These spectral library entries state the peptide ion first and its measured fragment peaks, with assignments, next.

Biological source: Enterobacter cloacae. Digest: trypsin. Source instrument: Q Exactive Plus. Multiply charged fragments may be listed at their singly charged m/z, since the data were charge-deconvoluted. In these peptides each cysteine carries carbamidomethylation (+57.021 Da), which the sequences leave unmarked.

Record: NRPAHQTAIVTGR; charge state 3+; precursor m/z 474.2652
* 70.066=46 (Imm-P)
* 72.082=9 (Imm-V)
* 84.045=44 (Imm-Q-NH3)
* 84.082=31
* 86.097=46 (Imm-L/I)
* 101.072=89 (Imm-Q)
* 102.056=12
* 110.072=51 (Imm-H)
* 112.087=8 (Imm-R-NH3)
* 129.066=9
* 129.103=29
* 130.086=7
* 141.102=16
* 147.113=12
* 158.093=10 (y1-NH3)
* 169.098=13
* 175.119=92 (y1)
* 197.129=66
* 213.087=7
* 215.139=70
* 225.124=33
* 230.114=6
* 238.119=12
* 241.082=21
* 242.150=9
* 243.135=6
* 258.109=18
* 274.188=6
* 284.172=11
* 290.146=9
* 333.189=8 (y3)
* 335.152=8
* 335.646=6
* 352.684=14 (b6²⁺)
* 353.183=41
* 377.179=54
* 430.215=6 (b8-NH3²⁺)
* 432.256=28 (y4)
* 438.725=6 (b8²⁺)
* 439.240=17 (b4)
* 448.216=98
* 463.729=10
* 464.238=8
* 545.342=22 (y5)
* 548.306=45 (a5)
* 559.248=19
* 576.301=46 (b5)
* 577.257=100
* 593.326=21
* 616.379=24 (y6)
* 653.373=10
* 670.281=14
* 687.306=85
* 688.291=46
* 705.319=68
* 717.426=26 (y7)
* 746.397=8
* 781.431=7
* 787.395=19 (b7-H2O)
* 805.407=7 (b7)
* 817.435=10
* 825.482=8
* 852.475=10
* 881.499=22
How sure: 99%

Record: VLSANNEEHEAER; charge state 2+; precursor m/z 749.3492
* 105.808=5
* 123.271=5
* 157.543=5
* 175.120=26 (y1)
* 185.166=29 (a2)
* 207.658=5
* 213.160=14 (b2)
* 222.352=5
* 239.674=8
* 285.632=5
* 300.194=9 (b3)
* 301.251=5
* 306.160=35
* 344.372=5
* 371.204=17
* 375.200=11 (y3)
* 504.244=12 (y4)
* 629.395=37
* 641.306=7 (y5)
* 643.280=13 (y11²⁺)
* 643.773=15
* 653.357=100
* 685.410=9
* 721.405=17
* 724.973=6
* 730.349=7
* 732.326=22
* 740.837=7 (precursor-NH3²⁺)
* 832.927=6
* 899.388=10 (y7)
* 939.704=6
* 1060.932=6
* 1198.490=10 (y10)
* 1285.521=19 (y11)
* 1286.501=15
* 1398.641=57 (y12)
How sure: 99%

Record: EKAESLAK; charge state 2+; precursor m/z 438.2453
* 70.066=2
* 70.570=2
* 84.045=3 (Imm-E-H2O)
* 84.082=26 (Imm-K-NH3)
* 86.097=18 (Imm-L/I)
* 101.108=1 (Imm-K)
* 102.056=7 (a1)
* 110.072=1
* 129.103=100 (y1-H2O)
* 130.087=15 (y1-NH3)
* 139.087=2
* 147.113=27 (y1)
* 155.119=2
* 175.120=4
* 195.114=2
* 200.140=3 (y2-H2O)
* 201.088=3 (int AE)
* 201.124=2 (y2-NH3)
* 215.139=5
* 218.151=22 (y2)
* 222.124=9
* 223.109=3
* 228.136=2
* 240.135=29 (b2-H2O)
* 258.145=2 (b2)
* 270.109=2 (int AES-H2O)
* 283.178=1
* 288.120=3 (int AES)
* 293.162=5
* 311.173=8 (b3-H2O)
* 317.171=3
* 329.183=3 (b3)
* 331.236=4 (y3)
* 372.688=3
* 373.204=2
* 383.193=5
* 401.205=2 (int AESL)
* 411.156=4
* 417.249=4
* 418.268=17 (y4)
* 420.234=3
* 440.214=3 (b4-H2O)
* 444.247=1
* 454.232=2
* 472.240=2
* 476.253=2
* 509.237=2
* 518.305=2
* 527.247=3 (b5-H2O)
* 529.297=4 (y5-H2O)
* 547.310=14 (y5)
* 600.335=4 (y6-H2O)
* 612.337=2
* 618.348=68 (y6)
* 622.323=2
* 633.331=10
* 640.334=3 (b6-H2O)
* 729.422=6 (y7-NH3)
* 746.444=14 (y7)
* 762.380=5
* 840.456=5
* 855.396=6
* 857.476=72
* 875.474=11
How sure: 99%

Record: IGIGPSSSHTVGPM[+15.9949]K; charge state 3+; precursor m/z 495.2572
* 110.070=17 (Imm-H)
* 116.069=19
* 120.080=9
* 127.085=9
* 129.101=31 (y1-H2O)
* 130.085=9 (y1-NH3)
* 136.074=15
* 143.082=18
* 143.118=15 (a2)
* 147.113=16 (y1)
* 155.082=6
* 161.092=27
* 169.134=6
* 171.077=9
* 171.113=18 (b2)
* 175.119=12
* 187.072=11
* 189.087=25
* 197.129=10
* 215.137=12
* 228.098=12
* 230.151=6 (y2-CH4SO)
* 232.141=9
* 248.161=26
* 286.139=7
* 357.142=7
* 375.152=12
* 384.226=6 (y4-CH4SO)
* 388.232=35
* 391.204=6 (y3)
* 424.210=7
* 444.221=19
* 448.218=22
* 486.268=13
* 505.238=6
* 515.258=17
* 519.272=63
* 528.294=7
* 539.286=7
* 588.336=6
* 616.305=6
* 618.341=53
* 632.381=16
* 644.302=14
* 653.845=7
* 656.350=12
* 659.375=21
* 727.390=11
* 747.388=16
* 748.352=16
* 753.353=6
* 758.448=7
* 804.405=100
* 877.393=6
* 991.554=64
* 1046.496=11 (y10)
* 1079.552=14 (y11-CH4SO)
* 1118.566=8
* 1136.574=42 (y12-CH4SO)
* 1143.550=26 (y11)
* 1182.563=14 (y12-H2O)
* 1200.571=67 (y12)
* 1313.665=6 (y13)
* 1370.676=15 (y14)
How sure: 99%

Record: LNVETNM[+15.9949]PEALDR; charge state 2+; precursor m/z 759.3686
* 110.072=19
* 120.082=7
* 120.680=3
* 127.087=9
* 129.103=22
* 136.076=13
* 138.765=4
* 146.355=3
* 147.113=5
* 153.076=4
* 161.092=6
* 167.056=4
* 171.112=4
* 175.120=36 (y1)
* 178.052=6
* 183.113=5
* 186.124=7 (int NV-CO)
* 199.108=4 (int PE-CO)
* 200.139=10 (a2)
* 201.123=4 (int VE-CO)
* 211.110=7 (b2-NH3)
* 214.119=5 (int NV)
* 217.083=5
* 227.103=15 (int PE)
* 228.135=100 (b2)
* 229.118=7 (int VE)
* 241.962=4
* 274.352=4
* 276.100=6
* 281.591=4
* 282.181=8
* 290.147=8 (y2)
* 299.062=25
* 327.204=12 (b3)
* 356.145=12
* 359.028=8
* 411.226=6 (int PEAL)
* 474.270=8 (y4)
* 485.186=5
* 564.252=4
* 613.281=6
* 631.270=9
* 636.797=6 (y11-H2O²⁺)
* 639.781=9
* 641.774=4
* 665.313=5
* 682.344=5
* 700.362=94 (y6)
* 702.374=5
* 738.306=7
* 741.830=5
* 783.406=5 (y7-CH4SO)
* 847.400=10 (y7)
* 897.452=10
* 923.410=8
* 961.442=19 (y8)
* 998.490=39 (y9-CH4SO)
* 1007.469=5
* 1062.477=40
* 1127.535=24 (y10-CH4SO)
* 1191.544=25 (y10)
* 1192.516=10
* 1226.593=10
* 1550.311=5
How sure: 99%